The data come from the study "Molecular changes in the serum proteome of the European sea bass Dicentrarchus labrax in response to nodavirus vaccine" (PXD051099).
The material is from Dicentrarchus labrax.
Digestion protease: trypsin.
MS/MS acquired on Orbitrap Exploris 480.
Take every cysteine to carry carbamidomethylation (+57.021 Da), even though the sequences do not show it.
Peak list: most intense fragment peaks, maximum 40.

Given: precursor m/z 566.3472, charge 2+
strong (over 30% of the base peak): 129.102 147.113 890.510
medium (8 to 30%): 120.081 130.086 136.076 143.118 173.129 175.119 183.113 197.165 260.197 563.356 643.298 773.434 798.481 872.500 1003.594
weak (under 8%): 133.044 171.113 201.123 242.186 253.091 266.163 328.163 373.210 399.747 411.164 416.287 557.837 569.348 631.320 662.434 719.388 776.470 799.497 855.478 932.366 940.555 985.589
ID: KINNVFGVIK
Chance of being right: 99%
Other possibilities: n/a
Mods: none
Formula: C53H90N14O13
Share of listed intensity explained: 67%
From protein: Transferrin receptor protein 1 (A0A8C4GG21)
Neutral mass: 1130.680 Da
Annotation: y1+ = 147.113 | y2+ = 260.197 | y4+ = 416.287 | y5+ = 563.356 | y7+ = 776.470 | y8+ = 890.510 | y9+ = 1003.594 | b2+ = 242.186 | b7+ = 773.434 | b8+ = 872.500 | b9+ = 985.589 | y1-H2O+ = 129.102 | y1-NH3+ = 130.086 | b8-NH3+ = 855.478 | p-NH3++ = 557.837 | NNV internal = 328.163 | immonium F = 120.081